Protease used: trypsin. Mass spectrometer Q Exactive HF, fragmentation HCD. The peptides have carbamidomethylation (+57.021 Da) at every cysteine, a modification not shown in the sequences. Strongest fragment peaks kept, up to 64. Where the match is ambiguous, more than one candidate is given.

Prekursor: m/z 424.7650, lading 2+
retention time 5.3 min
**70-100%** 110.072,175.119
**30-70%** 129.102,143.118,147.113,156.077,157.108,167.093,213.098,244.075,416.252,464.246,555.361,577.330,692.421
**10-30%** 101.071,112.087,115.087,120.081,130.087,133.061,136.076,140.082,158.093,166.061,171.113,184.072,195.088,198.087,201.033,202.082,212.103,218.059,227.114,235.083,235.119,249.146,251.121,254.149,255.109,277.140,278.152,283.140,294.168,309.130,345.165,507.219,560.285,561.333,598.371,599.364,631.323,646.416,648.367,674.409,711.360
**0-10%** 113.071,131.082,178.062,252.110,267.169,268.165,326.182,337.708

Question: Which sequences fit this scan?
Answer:
#1 RHPGLLR | 0.98

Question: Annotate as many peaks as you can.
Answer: Imm-H at 110.072, Imm-R-NH3 at 112.087, y(1)-H2O at 157.108, y(1)-NH3 at 158.093, y(1) at 175.119, internal-PGL at 268.165, b(2)-NH3 at 277.140, b(2) at 294.168, b(6)²⁺ at 337.708, precursor-NH3²⁺ at 416.252, y(5) at 555.361, a(6) at 646.416, b(6) at 674.409, y(6) at 692.421

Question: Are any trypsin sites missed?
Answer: 1, on the C-terminal side of R1.